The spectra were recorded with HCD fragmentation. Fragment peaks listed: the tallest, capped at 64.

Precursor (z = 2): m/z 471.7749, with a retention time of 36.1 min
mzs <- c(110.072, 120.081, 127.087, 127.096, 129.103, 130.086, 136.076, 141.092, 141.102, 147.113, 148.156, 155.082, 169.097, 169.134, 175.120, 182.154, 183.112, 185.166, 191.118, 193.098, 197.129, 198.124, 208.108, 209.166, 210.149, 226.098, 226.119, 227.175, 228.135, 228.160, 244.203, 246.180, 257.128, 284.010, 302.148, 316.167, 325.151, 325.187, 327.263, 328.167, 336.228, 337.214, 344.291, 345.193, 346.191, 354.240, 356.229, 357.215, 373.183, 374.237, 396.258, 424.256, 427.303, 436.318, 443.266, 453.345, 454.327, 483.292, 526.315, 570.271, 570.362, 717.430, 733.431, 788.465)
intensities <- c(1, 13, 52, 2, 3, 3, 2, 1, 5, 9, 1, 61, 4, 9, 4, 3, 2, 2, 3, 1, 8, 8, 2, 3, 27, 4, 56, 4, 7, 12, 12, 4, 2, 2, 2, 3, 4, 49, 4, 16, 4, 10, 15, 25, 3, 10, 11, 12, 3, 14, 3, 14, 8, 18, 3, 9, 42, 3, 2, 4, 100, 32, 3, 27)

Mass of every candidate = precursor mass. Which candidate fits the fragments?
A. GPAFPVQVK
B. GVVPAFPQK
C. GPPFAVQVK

A
Matched b and y ions by option: 10 for A, 3 for B and 6 for C.

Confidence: confident, 99%
Peak assignments: y1 at 147.113, y2 at 246.180, y3 at 374.237, y5 at 570.362, y6 at 717.430, y7 at 788.465, y8²⁺ at 443.266, b2 at 155.082, b3 at 226.119, b4 at 373.183, y1-H2O at 129.103, y1-NH3 at 130.086, y3-H2O at 356.229, y3-NH3 at 357.215, b3-H2O at 208.108, a2 at 127.087, a3 at 198.124, a4 at 345.193, internal PA-CO at 141.102, internal PA at 169.097, internal PV-CO at 169.134, internal PV at 197.129, internal VQ at 228.135, internal PAF at 316.167, internal PVQ at 325.187, internal PVQV at 424.256, imm(F) at 120.081